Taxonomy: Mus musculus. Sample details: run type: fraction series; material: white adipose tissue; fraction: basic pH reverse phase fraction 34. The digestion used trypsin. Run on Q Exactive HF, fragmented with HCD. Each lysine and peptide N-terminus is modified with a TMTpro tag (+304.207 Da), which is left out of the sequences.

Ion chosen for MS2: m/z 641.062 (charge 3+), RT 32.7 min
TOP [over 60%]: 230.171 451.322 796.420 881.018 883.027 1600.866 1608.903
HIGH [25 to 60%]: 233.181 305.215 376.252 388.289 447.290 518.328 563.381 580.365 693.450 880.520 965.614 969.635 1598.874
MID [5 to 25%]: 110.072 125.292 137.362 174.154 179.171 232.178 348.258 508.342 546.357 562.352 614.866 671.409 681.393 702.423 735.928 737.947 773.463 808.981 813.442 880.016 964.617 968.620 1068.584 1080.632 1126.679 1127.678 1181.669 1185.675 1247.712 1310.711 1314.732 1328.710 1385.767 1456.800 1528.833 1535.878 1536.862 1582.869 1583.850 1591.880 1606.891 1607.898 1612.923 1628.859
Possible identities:
1. AAAYDKLEK	99%
Calculated mass: 1920.1502 Da
Matched intensity: 35%
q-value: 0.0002
From protein: Myosin-11 (Myh11, O08638)
Position in protein: 1412-1420
Organism: Mus musculus
Observed mass: 1920.164 Da
Residues whose order the peaks leave open: none
Annotation: intact tag 305.215, a1 348.258, b1 376.252, b2 447.290, y1 451.322, b3 518.328, y2-H2O 562.352, y4 2+ 563.381, y2 580.365, b6 2+ 614.866, b7 2+ 671.409, b4 681.393, y3 693.450, y6 2+ 702.423, b8 2+ 735.928, y7 2+ 737.947, y8 2+ 773.463, b5 796.420